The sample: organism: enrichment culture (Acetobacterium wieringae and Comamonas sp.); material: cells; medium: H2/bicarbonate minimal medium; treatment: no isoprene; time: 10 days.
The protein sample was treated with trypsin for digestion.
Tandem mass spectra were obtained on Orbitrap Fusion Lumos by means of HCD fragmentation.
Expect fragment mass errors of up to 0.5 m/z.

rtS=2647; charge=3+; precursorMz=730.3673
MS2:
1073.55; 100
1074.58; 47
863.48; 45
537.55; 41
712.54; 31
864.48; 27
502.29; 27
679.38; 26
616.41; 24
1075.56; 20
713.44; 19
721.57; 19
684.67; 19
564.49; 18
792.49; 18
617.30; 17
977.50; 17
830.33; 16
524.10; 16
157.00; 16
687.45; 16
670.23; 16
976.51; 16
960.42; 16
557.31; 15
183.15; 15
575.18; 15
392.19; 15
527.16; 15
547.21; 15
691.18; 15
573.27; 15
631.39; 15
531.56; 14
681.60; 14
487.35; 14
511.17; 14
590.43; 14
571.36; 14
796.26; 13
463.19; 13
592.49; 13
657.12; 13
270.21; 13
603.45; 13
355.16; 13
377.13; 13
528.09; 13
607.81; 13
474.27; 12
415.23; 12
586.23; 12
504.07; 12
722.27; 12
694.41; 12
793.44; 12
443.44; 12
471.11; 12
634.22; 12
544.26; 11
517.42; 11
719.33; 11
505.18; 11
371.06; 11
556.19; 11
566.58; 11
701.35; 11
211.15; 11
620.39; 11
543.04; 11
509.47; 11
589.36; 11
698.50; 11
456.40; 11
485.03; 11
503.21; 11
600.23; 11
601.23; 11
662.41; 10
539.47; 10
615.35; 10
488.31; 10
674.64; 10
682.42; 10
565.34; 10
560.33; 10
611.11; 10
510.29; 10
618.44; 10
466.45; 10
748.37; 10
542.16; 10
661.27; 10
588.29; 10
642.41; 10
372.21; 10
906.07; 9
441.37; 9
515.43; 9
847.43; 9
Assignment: [Carbamyl]-ILQENFDNVPIALDTANMK
Reliability: 0.45
Next best: [Carbamyl]-LLQENFDNVPIALDTANMK 0.45
Mass alone cannot separate the I and L versions.
Matched peaks for the first candidate:
- b1, 157.00
- b2, 270.21
- y3, 392.19
- y4, 463.19
- y10²⁺, 537.55
- y5, 564.49
- y6, 679.38
- y13²⁺, 701.35
- y7, 792.49
- y7+i, 793.44
- y8, 863.48
- y8+i, 864.48
- y9, 976.51
- y10, 1073.55
- y10+i, 1074.58